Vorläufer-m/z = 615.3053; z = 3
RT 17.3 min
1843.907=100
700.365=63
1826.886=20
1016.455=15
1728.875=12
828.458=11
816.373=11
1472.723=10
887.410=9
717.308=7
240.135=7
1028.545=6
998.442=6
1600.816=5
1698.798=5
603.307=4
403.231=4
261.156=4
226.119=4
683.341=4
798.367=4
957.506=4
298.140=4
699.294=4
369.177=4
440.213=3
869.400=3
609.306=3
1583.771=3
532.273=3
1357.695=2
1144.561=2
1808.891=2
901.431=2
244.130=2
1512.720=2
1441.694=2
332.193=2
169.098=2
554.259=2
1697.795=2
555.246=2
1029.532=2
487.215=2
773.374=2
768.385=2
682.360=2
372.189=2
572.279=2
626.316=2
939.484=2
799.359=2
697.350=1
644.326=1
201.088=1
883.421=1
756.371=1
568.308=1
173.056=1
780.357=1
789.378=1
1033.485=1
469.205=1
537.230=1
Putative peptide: N[+0.9840]GAKDETVAEKPAEAANK [secure]
Formula: C76H126N22O31; Calculated mass: 1842.8959 Da; Precursor mass error: -1.0 ppm; Intensity explained: 84%; Bond coverage: 16 of 17; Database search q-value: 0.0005; From protein: Myristoylated alanine-rich C-kinase substrate (LOC113071729, A0A6P6MWU0); Position in protein: 8-25; Stretches of unproven order: E6-T7
Explained peaks:
1843.91,prec
700.37,y7
1016.46,b10
1728.88,y17
828.46,y8
816.37,b8
1472.72,y14
887.41,b9
717.31,b7
1028.55,y10
998.44,b10-H2O
1600.82,y15
603.31,y6
403.23,y4
261.16,y2
683.34,y7-NH3
798.37,b8-H2O
957.51,y9
298.14,int(PAE)
699.29,b7-H2O
369.18,int(PAEA)
440.21,int(PAEAA)
869.40,b9-H2O
609.31,prec-H2O^3
1583.77,b16
532.27,y5
1357.70,y13
1144.56,b11
244.13,y2-NH3
1512.72,b15
1441.69,b14
332.19,y3
169.10,int(PA)
554.26,int(PAEAAN)
1697.80,b17
487.22,b5
682.36,y7-H2O
372.19,b4
939.48,y9-H2O
201.09,int(AE)
173.06,b2
469.21,b5-H2O

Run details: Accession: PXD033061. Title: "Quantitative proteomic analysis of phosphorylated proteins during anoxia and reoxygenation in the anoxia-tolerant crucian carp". Sample source (organism): Carassius carassius. Experimental condition: material: brain; extract: phosphopeptides (TiO2 enrichment). Digestion protease: trypsin. Recorded on Q Exactive.